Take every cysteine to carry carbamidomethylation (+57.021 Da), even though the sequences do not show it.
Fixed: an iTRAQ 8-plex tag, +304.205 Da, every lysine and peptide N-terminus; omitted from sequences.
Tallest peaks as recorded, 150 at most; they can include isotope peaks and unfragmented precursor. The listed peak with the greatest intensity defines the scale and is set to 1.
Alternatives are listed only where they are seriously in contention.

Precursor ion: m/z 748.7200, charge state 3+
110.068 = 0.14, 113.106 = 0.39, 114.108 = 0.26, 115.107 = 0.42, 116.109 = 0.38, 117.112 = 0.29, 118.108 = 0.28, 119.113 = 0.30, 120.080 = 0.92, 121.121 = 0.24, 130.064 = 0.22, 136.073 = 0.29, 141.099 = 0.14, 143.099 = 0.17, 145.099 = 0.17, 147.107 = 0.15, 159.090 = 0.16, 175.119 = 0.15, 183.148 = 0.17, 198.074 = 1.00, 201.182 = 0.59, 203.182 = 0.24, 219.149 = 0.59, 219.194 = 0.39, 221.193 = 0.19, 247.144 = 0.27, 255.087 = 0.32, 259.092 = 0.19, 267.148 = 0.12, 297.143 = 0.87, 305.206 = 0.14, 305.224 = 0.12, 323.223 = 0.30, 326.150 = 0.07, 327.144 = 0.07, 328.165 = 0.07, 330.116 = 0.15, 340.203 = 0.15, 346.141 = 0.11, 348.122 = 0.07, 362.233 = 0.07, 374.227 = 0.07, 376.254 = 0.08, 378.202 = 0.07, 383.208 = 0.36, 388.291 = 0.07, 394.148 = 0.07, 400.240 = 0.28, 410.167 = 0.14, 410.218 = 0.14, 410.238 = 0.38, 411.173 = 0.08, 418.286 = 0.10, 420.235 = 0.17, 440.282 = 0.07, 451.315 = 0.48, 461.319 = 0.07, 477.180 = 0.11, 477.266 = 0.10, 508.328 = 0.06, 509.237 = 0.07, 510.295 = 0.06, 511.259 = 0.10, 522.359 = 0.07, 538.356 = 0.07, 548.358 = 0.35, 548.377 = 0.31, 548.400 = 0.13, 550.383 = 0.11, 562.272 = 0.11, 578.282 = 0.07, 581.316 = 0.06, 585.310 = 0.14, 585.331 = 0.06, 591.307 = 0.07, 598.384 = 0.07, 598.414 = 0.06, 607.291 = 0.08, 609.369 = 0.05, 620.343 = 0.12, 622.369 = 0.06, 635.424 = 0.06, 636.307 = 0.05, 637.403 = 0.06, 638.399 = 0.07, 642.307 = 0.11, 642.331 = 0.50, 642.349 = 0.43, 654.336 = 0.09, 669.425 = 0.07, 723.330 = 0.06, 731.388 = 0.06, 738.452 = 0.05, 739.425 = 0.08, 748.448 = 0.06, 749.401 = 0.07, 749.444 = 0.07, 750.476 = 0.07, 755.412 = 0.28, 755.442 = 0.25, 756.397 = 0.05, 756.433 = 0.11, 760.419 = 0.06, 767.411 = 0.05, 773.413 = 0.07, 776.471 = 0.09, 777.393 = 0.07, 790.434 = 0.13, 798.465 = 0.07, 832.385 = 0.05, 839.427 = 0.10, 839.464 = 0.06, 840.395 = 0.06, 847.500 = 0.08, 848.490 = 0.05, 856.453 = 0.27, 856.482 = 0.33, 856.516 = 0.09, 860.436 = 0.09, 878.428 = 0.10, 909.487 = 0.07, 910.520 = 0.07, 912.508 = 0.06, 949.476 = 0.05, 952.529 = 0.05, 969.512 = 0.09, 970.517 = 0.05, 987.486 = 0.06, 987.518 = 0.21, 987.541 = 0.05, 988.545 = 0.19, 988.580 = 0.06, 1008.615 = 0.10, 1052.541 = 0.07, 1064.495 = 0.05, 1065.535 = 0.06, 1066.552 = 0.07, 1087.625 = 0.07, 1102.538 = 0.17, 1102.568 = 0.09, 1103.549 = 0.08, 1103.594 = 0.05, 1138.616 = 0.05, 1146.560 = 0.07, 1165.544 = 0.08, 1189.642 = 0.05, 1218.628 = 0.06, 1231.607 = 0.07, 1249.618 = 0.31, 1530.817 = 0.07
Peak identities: 451.315 y1 +K | 598.384 y2 +F | 669.425 y3 +A | 798.465 y4 +E | 1008.615 y6 +PI | 362.233 b1 +G | 477.266 b2 +D | 591.307 b3 +N | 777.393 b4 +W | 878.428 b5 +T | 949.476 b6 +A | 1064.495 b7 +D | 1165.544 b8 +T | 860.436 b5-H2O | 159.090 imm(W) | 113.106 reporter | 114.108 reporter | 115.107 reporter | 116.109 reporter | 117.112 reporter | 118.108 reporter | 119.113 reporter | 121.121 reporter
Likeliest peptide: GDNWTADTAPIEAFK
Reliability: strong, 90%
Chemical formula: C87[13C]14H154N24[15N]2O31
Intensity explained: 18%
Cleavages seen: 13 of 14
Observed mass: 2243.138 Da
Specificity: one end was not made by the enzyme

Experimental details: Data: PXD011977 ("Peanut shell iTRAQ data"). The sample was sourced from Arachis hypogaea. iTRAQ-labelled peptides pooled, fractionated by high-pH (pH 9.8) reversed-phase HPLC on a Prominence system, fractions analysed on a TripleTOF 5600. The protein sample was treated with trypsin for digestion. What were the spectra measured on? TripleTOF 5600.